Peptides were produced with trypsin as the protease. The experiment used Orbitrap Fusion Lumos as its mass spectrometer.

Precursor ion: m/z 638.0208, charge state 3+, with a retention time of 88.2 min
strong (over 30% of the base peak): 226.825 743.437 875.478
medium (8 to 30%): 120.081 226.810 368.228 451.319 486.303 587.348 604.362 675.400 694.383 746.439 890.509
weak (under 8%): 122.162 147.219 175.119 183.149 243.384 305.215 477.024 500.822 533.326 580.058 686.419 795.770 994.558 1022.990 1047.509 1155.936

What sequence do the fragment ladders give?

For precursor m/z 638.0208 and charge 3+: neutral mass 1911.041 Da.

y series, reading in from the C-terminus, initial value water plus a proton (19.018):
y1 175.119: +156.101 = R
y? 486.303: +311.184 = a gap, left open
y? 587.348: +101.045 = T
y? 686.419: +99.071 = V
y? 743.437: +57.018 = G
y? 890.509: +147.072 = F
Subtracting the last y ion from MH+: 1021.54 = a gap, left open

Start at 1.007 (a proton) and follow the b series from the N-terminus:
b2 533.326: +532.319 = a gap that may be D + L/I, or E + V, or M + P, after taking off the terminal +304.21 (this step gives no order)
b3 604.362: +71.036 = A
b4 675.400: +71.038 = A
b5 746.439: +71.039 = A
b6 875.478: +129.039 = E

b 875.478 plus y 890.509 differs from the neutral mass plus two protons by 147.07 = F

The steps fix <532.319>AAAEFFGVT<311.184>R, where a mass stands for residues that they leave open.

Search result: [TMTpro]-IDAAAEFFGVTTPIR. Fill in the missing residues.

[TMTpro]-ID weighs 532.318, for the gap of 532.319.
TPI weighs 311.185, for the gap of 311.184.
Whole peptide: calculated 1911.043 Da, measured 1911.041.

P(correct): 99%
Fragment annotation: immonium F = 120.081, y1 = 175.119, intact tag = 305.215, y3-NH3 = 368.228, y4 = 486.303, b2 = 533.326, y5 = 587.348, b3 = 604.362, b4 = 675.400, y6 = 686.419, y7 = 743.437, b5 = 746.439, b6 = 875.478, y8 = 890.509